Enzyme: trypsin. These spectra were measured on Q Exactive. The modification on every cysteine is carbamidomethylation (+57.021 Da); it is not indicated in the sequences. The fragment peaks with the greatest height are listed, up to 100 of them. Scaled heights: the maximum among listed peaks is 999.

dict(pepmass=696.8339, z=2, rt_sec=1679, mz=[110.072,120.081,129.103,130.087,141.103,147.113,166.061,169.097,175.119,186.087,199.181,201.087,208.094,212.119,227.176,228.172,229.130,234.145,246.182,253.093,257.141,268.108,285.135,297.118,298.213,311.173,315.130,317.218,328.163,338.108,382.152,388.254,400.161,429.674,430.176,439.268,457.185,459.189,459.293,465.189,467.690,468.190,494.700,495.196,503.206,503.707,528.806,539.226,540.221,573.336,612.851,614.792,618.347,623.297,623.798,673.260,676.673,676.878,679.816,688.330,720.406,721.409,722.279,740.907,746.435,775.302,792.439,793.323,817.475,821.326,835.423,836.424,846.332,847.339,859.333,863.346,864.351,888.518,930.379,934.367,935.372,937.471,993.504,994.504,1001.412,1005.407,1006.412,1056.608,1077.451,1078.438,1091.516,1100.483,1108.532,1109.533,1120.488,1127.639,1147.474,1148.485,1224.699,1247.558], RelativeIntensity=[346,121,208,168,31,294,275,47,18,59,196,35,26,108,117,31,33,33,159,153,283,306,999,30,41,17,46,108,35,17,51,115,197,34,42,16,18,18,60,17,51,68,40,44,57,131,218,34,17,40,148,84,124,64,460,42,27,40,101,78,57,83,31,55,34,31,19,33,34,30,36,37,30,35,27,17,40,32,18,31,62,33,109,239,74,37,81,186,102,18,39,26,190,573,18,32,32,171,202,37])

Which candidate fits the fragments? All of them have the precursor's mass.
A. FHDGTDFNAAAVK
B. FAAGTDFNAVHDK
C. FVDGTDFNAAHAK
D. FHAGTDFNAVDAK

Option A.

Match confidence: 99%
Identified fragments: 147.113: y1+; 246.182: y2+; 317.218: y3+; 388.254: y4+; 459.293: y5+; 573.336: y6+; 720.406: y7+; 835.423: y8+; 993.504: y10+; 1108.532: y11+; 623.297: y12++; 285.135: b2+; 400.161: b3+; 457.185: b4+; 673.260: b6+; 934.367: b8+; 467.690: b8++; 1005.407: b9+; 503.206: b9++; 1147.474: b11+; 129.103: y1-H2O+; 130.087: y1-NH3+; 228.172: y2-H2O+; 1091.516: y11-NH3+; 614.792: y12-NH3++; 382.152: b3-H2O+; 540.221: b5-H2O+; 494.700: b9-NH3++; 257.141: a2+; 186.087: int. NA; 253.093: int. HD; 328.163: int. NAAA; 110.072: Imm-H; 120.081: Imm-F; 836.424: y8+ 13C